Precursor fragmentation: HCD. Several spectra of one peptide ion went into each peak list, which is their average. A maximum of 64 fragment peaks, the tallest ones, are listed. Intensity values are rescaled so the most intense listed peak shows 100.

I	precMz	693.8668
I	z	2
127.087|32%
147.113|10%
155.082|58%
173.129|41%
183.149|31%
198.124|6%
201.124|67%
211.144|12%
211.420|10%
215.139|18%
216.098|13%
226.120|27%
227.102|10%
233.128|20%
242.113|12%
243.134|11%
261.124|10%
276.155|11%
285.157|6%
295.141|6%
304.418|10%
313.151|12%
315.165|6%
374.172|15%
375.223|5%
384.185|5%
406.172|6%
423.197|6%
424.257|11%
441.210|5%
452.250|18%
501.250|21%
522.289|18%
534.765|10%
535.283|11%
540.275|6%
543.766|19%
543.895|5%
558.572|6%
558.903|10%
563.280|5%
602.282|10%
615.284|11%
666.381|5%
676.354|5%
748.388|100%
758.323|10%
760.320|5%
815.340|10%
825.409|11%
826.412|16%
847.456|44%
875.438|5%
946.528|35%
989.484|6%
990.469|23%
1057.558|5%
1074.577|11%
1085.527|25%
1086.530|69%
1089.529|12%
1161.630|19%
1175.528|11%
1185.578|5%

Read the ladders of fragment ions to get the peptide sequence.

At charge 2+, a precursor m/z of 693.8668 gives a neutral mass of 1385.719 Da.

y series | from C-terminus | start H2O + H+ (19.018):
y1 147.113: +128.095 = K
y2 276.155: +129.042 = E
y3 375.223: +99.068 = V
y4 522.289: +147.066 = F
y6 748.388: +226.099 = a mass that would fit E + P
y7 847.456: +99.068 = V
y8 946.528: +99.072 = V
y9 1074.577: +128.049 = Q
MH+ minus the last y ion: 312.15 = a stretch of undetermined residues

For the b series, read from the N-terminus and start from a proton (1.007):
b2 155.082: +154.075 = a mass that would fit G + P
b3 226.120: +71.038 = A
b4 313.151: +87.031 = S
b5 441.210: +128.059 = Q
b6 540.275: +99.065 = V

Partial sequence: [154.075 Da]ASQVV[226.099 Da]FVEK.

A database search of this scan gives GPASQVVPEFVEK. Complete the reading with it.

The gap of 154.075 is GP, calculated 154.074.
The gap of 226.099 is PE, calculated 226.095.
Total: 1385.719 Da calculated, 1385.719 Da from the precursor.

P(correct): 0.99
Marked peaks:
* 748.388 = y6
* 155.082 = b2
* 847.456 = y7
* 946.528 = y8
* 127.087 = a2
* 226.120 = b3
* 1161.630 = y10
* 522.289 = y4
* 374.172 = internal PEF
* 313.151 = b4
* 424.257 = internal QVVP
* 276.155 = y2
* 1074.577 = y9
* 147.113 = y1
* 602.282 = internal PEFVE
* 315.165 = internal SQV
* 295.141 = b4-H2O
* 198.124 = a3
* 285.157 = a4
* 540.275 = b6
* 423.197 = b5-H2O
* 384.185 = internal PASQ
* 441.210 = b5
* 375.223 = y3
* 1057.558 = y9-NH3